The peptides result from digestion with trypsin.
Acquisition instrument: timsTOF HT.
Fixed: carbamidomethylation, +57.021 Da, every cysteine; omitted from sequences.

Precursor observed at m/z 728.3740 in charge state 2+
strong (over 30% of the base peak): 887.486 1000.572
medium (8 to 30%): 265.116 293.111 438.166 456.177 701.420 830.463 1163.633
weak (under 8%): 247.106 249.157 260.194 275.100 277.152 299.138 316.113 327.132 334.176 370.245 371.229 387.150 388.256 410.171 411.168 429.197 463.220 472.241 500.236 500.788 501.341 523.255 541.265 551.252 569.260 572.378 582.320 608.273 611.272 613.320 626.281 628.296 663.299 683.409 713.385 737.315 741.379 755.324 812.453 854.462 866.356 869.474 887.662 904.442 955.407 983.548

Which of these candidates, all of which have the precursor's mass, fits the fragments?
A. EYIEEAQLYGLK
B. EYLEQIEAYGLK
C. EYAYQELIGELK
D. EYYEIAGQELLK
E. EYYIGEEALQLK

Candidate E, EYYIGEEALQLK. b and y ions matched to peaks: 4 for A, 5 for B, 4 for C, 7 for D and 17 for E.

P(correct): 99%
Labelled peaks:
  260.194 y2
  265.116 a2
  275.100 b2-H2O
  293.111 b2
  299.138 internal YY-CO
  316.113 internal GEE
  327.132 internal YY
  334.176 internal YIG
  370.245 y3-H2O
  371.229 y3-NH3
  387.150 internal GEEA
  388.256 y3
  429.197 internal IGEE
  438.166 b3-H2O
  456.177 b3
  463.220 internal YIGE
  500.788 y9^2+
  501.341 y4
  541.265 a4
  551.252 b4-H2O
  569.260 b4
  572.378 y5
  582.320 y10^2+
  608.273 b5-H2O
  626.281 b5
  683.409 y6-H2O
  701.420 y6
  737.315 b6-H2O
  755.324 b6
  812.453 y7-H2O
  830.463 y7
  866.356 b7-H2O
  869.474 y8-H2O
  887.486 y8
  955.407 b8
  983.548 y9-NH3
  1000.572 y9
  1163.633 y10